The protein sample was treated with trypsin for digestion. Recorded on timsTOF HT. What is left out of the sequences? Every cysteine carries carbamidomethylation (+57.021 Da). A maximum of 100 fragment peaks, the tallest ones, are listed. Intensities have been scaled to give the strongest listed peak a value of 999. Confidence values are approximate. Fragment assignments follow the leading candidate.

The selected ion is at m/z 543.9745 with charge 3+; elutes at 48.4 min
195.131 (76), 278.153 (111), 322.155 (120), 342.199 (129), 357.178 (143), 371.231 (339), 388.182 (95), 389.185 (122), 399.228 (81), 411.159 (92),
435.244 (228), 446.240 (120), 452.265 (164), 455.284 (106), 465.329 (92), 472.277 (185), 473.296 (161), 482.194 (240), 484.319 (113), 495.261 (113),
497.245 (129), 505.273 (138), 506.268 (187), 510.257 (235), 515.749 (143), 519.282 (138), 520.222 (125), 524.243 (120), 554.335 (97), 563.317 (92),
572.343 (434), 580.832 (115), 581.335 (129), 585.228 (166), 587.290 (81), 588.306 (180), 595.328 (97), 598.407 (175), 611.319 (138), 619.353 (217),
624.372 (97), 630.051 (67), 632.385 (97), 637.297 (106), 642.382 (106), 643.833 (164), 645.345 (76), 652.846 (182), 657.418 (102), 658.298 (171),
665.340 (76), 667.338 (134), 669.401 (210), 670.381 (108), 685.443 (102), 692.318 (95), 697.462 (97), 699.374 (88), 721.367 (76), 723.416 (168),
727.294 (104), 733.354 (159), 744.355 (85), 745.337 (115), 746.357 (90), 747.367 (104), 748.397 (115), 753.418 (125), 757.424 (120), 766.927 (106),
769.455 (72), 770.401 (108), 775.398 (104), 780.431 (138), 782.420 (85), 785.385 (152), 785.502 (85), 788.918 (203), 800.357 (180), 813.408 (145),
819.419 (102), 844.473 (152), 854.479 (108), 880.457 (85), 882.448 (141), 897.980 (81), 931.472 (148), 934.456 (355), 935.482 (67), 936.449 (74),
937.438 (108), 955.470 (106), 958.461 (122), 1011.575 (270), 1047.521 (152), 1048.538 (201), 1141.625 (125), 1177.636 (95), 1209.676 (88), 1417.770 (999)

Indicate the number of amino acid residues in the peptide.
The peptide is 14 residues long.

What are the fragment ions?
278.15 [y2 +MK] | 506.27 [y4 +VE] | 619.35 [y5 +L] | 748.40 [y6 +E] | 819.42 [y7 +A] | 934.46 [y8 +D] | 1047.52 [y9 +L] | 652.85 [y11++ +EK] | 1417.77 [y12 +L] | 455.28 [b4] | 1011.58 [b9] | 389.19 [y3-H2O] | 643.83 [y11-H2O++] | 757.42 [y13-NH3++] | 371.23 [internal LEK]

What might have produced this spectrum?
VLLEKLDAELVEMK (prob. 0.99)

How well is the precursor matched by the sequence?
Theoretical m/z 543.9759; mass error -2.6 ppm.

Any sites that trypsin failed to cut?
1 skipped, after K5.

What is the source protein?
(Fe-S)-binding protein (D1632_01075, A0A3M7LES1), residues 166 to 179.

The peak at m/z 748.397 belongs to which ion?
Peak at m/z 748.397, assigned y6: the last 6 residues (ELVEMK), charge 1+.